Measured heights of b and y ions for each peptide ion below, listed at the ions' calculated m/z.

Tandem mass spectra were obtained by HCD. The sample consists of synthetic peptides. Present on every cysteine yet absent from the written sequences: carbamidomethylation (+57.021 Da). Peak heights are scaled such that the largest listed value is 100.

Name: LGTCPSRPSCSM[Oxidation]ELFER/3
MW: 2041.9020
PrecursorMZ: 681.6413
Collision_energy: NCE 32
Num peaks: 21
171.11 16 b2
175.12 18 y1
226.12 2 y3++
272.16 7 b3
304.16 2 y2
432.19 2 b4
451.23 6 y3
564.31 11 y4
602.27 1 b11++
636.27 3 y10++
693.36 8 y5
714.32 3 y11++
757.84 7 y12++
772.38 2 b7
806.37 100 y13++
840.39 2 y6
886.38 19 y14++
927.42 2 y7
936.91 5 y15++
965.42 22 y16++
1271.54 2 y10

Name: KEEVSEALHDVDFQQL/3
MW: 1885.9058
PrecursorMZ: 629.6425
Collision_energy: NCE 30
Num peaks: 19
132.10 15 y1
258.14 2 b2
260.16 9 y2
387.19 3 b3
486.26 2 b4
501.24 2 y8++
512.26 2 b9++
569.77 18 b10++
573.29 2 b5
619.31 13 b11++
676.82 100 b12++
701.34 6 y12++
702.33 3 b6
750.35 39 b13++
750.87 25 y13++
814.38 29 b14++
815.39 6 y14++
886.45 6 b8
1023.51 3 b9

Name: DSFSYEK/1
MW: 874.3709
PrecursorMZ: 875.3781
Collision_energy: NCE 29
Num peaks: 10
147.11 10 y1
276.16 60 y2
350.13 10 b3
437.17 41 b4
439.22 100 y3
526.25 93 y4
600.23 13 b5
673.32 36 y5
729.27 54 b6
760.35 80 y6

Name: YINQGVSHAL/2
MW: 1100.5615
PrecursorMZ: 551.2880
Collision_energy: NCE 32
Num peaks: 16
132.10 8 y1
203.14 6 y2
277.15 37 b2
340.20 24 y3
356.19 3 y7++
391.20 12 b3
413.21 5 y8++
427.23 39 y4
450.22 4 b8++
526.30 10 y5
583.32 52 y6
711.38 9 y7
825.42 100 y8
899.44 3 b8
938.51 13 y9
970.47 3 b9

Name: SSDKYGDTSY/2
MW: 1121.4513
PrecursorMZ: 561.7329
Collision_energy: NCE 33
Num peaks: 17
175.07 18 b2
182.08 100 y1
269.11 46 y2
290.10 3 b3
370.16 3 y3
377.16 2 b7++
418.19 8 b4
427.68 2 b8++
581.26 11 b5
638.28 6 b6
705.27 3 y6
753.30 13 b7
833.37 4 y7
854.35 11 b8
941.38 7 b9
948.39 11 y8
1035.43 2 y9

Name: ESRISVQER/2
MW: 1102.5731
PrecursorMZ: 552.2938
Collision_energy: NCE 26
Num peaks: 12
175.12 19 y1
373.18 6 b3
432.22 3 y3
444.26 2 y7++
487.77 100 y8++
531.29 5 y4
573.30 1 b5
618.32 10 y5
672.37 5 b6
731.40 8 y6
800.43 6 b7
929.47 16 b8

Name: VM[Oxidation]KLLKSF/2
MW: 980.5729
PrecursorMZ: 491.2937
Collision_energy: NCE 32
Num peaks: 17
166.09 100 y1
247.11 23 b2
253.12 36 y2
365.24 4 b6++
368.24 7 y6++
375.21 8 b3
381.21 25 y3
408.75 9 b7++
441.76 29 y7++
488.29 11 b4
494.30 16 y4
601.37 8 b5
607.38 13 y5
729.47 3 b6
735.48 45 y6
816.50 1 b7
882.51 8 y7

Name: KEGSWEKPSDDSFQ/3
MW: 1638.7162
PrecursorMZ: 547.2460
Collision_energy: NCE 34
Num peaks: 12
147.08 100 y1
258.14 5 b2
294.14 9 y2
402.20 4 b4
572.77 10 b10++
588.28 7 b5
630.28 16 b11++
673.80 16 b12++
717.32 16 b6
747.33 4 b13++
845.42 10 b7
1144.53 3 b10